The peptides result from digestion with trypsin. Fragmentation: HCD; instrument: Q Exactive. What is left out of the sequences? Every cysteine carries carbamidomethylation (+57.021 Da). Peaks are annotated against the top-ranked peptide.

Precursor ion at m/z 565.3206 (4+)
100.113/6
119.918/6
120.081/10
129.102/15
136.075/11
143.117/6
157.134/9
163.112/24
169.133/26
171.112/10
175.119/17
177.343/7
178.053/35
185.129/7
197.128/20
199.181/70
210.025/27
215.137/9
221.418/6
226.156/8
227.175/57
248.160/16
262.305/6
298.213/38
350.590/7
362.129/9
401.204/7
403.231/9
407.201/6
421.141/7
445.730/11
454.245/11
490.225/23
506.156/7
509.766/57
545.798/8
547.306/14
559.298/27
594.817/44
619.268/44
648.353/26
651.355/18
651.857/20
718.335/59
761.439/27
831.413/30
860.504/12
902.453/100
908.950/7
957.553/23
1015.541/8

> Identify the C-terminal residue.
Lysine, i.e. K.

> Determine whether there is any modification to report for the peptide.
None.

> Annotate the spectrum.
mz,ion
248.160,y2
547.306,y5
648.353,y6
761.439,y7
860.504,y8
957.553,y9
226.156,b2
445.730,b8²⁺
509.766,b9²⁺
559.298,b10²⁺
594.817,b11²⁺
651.355,b12²⁺
129.102,y1-H2O
401.204,int TGLE
136.075,imm Y
651.857,b12²⁺+i

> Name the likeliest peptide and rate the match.
KPHHIGGYQVALPVLTGLETK (very strong)
Probably co-isolated: LLALVEGEER [z=2] - y1 175.119, b2 227.175, b3 298.213, y4 490.225, y5 619.268, y6 718.335, y7 831.413, y8 902.453, y9 1015.541